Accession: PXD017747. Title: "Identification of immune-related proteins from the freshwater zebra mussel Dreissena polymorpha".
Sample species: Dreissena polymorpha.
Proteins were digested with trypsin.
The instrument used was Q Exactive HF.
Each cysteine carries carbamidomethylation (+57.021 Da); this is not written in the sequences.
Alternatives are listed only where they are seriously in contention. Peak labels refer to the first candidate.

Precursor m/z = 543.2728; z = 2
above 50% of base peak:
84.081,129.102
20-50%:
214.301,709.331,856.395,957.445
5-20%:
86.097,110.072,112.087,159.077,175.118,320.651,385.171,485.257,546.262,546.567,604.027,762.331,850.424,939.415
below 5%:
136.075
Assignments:
175.118  y(1)
546.262  y(5)
709.331  y(6)
856.395  y(7)
957.445  y(8)
84.081  Imm-K-NH3
112.087  Imm-R-NH3
136.075  Imm-Y
Best hit: KTFYNAGER [very strong]
Modified residues: none
Molecular formula: C48H72N14O15
Calculated mass: 1084.5302 Da
Explained intensity: 58%
Bond coverage: 5 of 8
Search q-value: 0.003
Order not fixed by the main ion series: N5-E8